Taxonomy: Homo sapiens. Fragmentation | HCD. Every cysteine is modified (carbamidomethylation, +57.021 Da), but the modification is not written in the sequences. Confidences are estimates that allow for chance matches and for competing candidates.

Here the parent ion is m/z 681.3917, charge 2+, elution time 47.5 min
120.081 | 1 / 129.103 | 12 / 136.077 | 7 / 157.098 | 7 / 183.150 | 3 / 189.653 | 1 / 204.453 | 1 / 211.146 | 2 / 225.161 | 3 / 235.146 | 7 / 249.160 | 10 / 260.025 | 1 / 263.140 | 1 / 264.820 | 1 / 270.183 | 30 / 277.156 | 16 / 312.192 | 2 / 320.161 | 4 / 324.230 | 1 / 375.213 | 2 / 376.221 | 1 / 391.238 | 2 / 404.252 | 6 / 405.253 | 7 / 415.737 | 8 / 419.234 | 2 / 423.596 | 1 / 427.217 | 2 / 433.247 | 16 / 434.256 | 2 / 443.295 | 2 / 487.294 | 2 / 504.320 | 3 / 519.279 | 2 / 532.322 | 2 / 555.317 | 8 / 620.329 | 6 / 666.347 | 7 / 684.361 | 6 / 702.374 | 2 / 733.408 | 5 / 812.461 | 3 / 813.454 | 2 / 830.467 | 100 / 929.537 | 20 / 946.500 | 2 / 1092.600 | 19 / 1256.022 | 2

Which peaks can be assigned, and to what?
{"404.25": "y_3", "519.28": "y_4", "620.33": "y_5", "733.41": "y_6", "830.47": "y_7", "415.74": "y_7++", "929.54": "y_8", "1092.60": "y_9", "157.10": "b_2", "270.18": "b_3", "433.25": "b_4", "532.32": "b_5", "812.46": "y_7-H2O", "129.10": "a_2", "405.25": "a_4", "504.32": "a_5", "183.15": "internal-PL-CO", "211.15": "internal-PL", "235.15": "internal-YV-CO", "249.16": "internal-IY-CO", "263.14": "internal-YV", "277.16": "internal-IY", "312.19": "internal-PLT", "555.32": "internal-PLTDK", "684.36": "internal-PLTDKE", "136.08": "Y immonium"}

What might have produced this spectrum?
{"GVIYVPLTDKEK": 0.99}

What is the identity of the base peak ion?
What appears at m/z 830.467 is y_7, namely the last 7 residues (PLTDKEK), charge 1+.

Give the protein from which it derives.
Protein-L-isoaspartate(D-aspartate) O-methyltransferase (PCMT1, P22061), residues 210 to 221.

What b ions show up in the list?
b2, b3, b4 and b5.

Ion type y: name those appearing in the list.
y3, y4, y5, y6, y7, y8 and y9.